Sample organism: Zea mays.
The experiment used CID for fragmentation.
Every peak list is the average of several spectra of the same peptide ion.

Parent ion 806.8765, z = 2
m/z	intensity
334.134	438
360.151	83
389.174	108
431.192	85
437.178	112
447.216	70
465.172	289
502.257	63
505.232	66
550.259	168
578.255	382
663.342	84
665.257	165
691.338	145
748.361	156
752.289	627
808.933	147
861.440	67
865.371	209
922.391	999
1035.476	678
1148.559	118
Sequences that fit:
* AFDMILGISC(cam)SENR - 0.99
Explained intensity: 91%
Cleavages seen: 8 of 13
Fragment ions: 505.232: y4, 665.257: y5, 752.289: y6, 865.371: y7, 922.391: y8, 1035.476: y9, 1148.559: y10, 334.134: b3, 465.172: b4, 578.255: b5, 691.338: b6, 748.361: b7, 861.440: b8, 437.178: a4, 550.259: a5, 663.342: a6, 360.151: internal DMI